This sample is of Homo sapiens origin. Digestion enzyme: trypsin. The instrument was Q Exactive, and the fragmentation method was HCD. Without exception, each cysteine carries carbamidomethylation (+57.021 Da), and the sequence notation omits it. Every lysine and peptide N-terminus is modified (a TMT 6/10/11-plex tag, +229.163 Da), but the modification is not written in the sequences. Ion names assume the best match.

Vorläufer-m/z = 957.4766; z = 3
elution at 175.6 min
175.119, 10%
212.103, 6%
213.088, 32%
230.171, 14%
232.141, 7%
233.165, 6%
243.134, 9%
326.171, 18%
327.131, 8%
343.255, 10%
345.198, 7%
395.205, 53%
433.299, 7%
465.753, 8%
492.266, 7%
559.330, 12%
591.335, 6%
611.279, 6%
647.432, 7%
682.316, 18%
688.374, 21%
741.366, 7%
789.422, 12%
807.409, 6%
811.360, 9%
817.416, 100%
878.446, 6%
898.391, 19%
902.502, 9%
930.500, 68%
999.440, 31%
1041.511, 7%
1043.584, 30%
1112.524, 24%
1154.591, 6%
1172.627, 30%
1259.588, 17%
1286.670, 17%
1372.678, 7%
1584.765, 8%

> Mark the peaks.
| m/z | ion |
|---|---|
| 175.119 | y1 +R |
| 232.141 | y2 +G |
| 395.205 | y3 +Y |
| 611.279 | y5 +TD |
| 682.316 | y6 +A |
| 811.360 | y7 +E |
| 898.391 | y8 +S |
| 999.440 | y9 +T |
| 1112.524 | y10 +L |
| 1259.588 | y11 +F |
| 1372.678 | y12 +L |
| 1584.765 | y14 +PD |
| 343.255 | b1 +L |
| 559.330 | b3 +SE |
| 688.374 | b4 +E |
| 817.416 | b5 +E |
| 930.500 | b6 +I |
| 1043.584 | b7 +L |
| 1172.627 | b8 +E |
| 1286.670 | b9 +N |
| 789.422 | a5 |
| 902.502 | a6 |
| 212.103 | int NP |
| 213.088 | int PD |
| 243.134 | int EI |
| 326.171 | int PDL |
| 327.131 | int NPD |
| 230.171 | tag ion |

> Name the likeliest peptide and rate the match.
LSEEEILENPDLFLTSEATDYGR [near certain, 99%]
Likely co-fragmented peptide: DFVSEAYLITLGK, 2+, precursor 957.55. Ions: y2 433.299, b2 492.266, b3 591.335, y4 647.432, b5 807.409, b6 878.446, b7 1041.511, b8 1154.591